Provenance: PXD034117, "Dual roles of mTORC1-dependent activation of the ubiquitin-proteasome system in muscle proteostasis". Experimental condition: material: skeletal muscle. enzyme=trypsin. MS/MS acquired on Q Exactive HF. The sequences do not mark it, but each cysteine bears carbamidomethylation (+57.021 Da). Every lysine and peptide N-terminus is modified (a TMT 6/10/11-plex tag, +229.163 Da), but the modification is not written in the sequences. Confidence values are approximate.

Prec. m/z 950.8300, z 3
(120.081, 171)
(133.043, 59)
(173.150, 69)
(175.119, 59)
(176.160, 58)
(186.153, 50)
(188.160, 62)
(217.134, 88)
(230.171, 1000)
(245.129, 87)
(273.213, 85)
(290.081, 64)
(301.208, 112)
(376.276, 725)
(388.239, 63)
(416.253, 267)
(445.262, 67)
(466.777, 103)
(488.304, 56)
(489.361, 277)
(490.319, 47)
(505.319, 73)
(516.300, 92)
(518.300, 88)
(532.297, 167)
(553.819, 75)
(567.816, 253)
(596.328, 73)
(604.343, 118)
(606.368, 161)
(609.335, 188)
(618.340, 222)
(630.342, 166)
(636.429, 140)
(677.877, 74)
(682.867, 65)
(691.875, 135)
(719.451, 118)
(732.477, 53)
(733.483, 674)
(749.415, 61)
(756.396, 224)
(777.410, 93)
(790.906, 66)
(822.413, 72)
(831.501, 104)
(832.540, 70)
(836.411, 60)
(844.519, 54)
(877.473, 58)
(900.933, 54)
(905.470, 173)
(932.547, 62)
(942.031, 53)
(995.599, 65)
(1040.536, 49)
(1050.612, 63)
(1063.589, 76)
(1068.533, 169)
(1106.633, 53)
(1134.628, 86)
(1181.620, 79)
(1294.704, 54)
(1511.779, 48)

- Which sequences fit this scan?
  EKDTMATFECETSEPFIK [99%]

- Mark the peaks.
  376.276: y1, 489.361: y2, 636.429: y3, 733.483: y4, 1050.612: y7, 831.501: b3, 416.253: b3++, 932.547: b4, 466.777: b4++, 1063.589: b5, 532.297: b5++, 1134.628: b6, 567.816: b6++, 618.340: b7++, 691.875: b8++, 1511.779: b9, 756.396: b9++, 836.411: b10++, 900.933: b11++, 844.519: y5-H2O, 609.335: b7-H2O++, 682.867: b8-H2O++, 1106.633: a6, 217.134: internal-PF-CO, 245.129: internal-PF, 290.081: internal-EC, 120.081: Imm-F, 133.043: Imm-C(cam), 230.171: tag ion

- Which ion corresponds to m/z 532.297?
  The peak at m/z 532.297 is the ion b5++, which here means the first 5 residues (EKDTM), charge 2+.

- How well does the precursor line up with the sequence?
  Expected m/z 950.8218; deviation +8.6 ppm.